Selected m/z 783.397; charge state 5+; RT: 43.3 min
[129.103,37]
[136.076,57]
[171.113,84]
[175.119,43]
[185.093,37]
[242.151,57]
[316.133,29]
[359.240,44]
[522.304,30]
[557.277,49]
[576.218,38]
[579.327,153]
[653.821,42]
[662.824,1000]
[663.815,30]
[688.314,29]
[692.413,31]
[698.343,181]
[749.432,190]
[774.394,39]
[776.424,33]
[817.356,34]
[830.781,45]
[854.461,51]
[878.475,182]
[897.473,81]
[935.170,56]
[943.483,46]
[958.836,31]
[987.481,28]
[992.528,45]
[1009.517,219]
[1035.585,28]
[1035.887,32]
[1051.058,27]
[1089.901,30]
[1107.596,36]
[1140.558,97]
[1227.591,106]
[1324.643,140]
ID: ISENAMYETALEAYILSKPDEKDREDVLNEVLSK
Confidence: high
Molecular formula: C170H274N42O61S
Matched intensity: 16%
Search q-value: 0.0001
Protein match: RNA-free ribonuclease P (MMP1472, Q6LX80)
Neutral mass: 3911.949 Da
Order not shown by the fragments: I1-M6, Y7-E8, S17-K18, P19-K34
Annotated peaks: y1-H2O = 129.103, imm(Y) = 136.076, y20+++ = 776.424, y21+++ = 830.781, y22+++ = 854.461, y23+++ = 897.473, y24+++ = 935.170, y16++ = 943.483, y25+++ = 958.836, y26+++ = 992.528, y18++ = 1051.058, y28+++ = 1089.901, y19++ = 1107.596

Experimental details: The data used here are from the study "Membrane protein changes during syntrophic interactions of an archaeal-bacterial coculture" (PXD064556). The study covers Nitratidesulfovibrio vulgaris str. Hildenborough and Methanococcus maripaludis S2. Sample conditions: treatment: monoculture; material: whole cells; medium: CCMA medium, anaerobic, 37 °C; time: stationary phase. enzyme=trypsin. The instrument was Orbitrap Exploris 480, and the fragmentation method was HCD.